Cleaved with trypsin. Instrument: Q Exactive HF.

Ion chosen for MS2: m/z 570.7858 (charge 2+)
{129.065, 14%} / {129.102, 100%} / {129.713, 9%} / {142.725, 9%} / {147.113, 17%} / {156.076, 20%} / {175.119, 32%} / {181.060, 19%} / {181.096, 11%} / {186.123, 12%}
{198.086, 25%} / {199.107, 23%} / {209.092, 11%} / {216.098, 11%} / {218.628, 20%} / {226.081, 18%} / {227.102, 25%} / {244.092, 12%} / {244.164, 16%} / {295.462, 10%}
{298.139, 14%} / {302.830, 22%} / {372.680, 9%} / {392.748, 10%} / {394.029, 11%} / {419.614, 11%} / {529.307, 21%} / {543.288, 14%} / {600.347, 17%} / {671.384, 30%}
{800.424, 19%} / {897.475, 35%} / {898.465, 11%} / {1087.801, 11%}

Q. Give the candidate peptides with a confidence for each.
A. QDPEAAPERK
Conf.: confident, 99%
Other candidates: none

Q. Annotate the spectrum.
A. 129.102 y1-H2O, 147.113 y1, 216.098 a2, 226.081 b2-H2O, 244.092 b2, 298.139 int PEA, 529.307 y4, 600.347 y5, 671.384 y6, 800.424 y7, 897.475 y8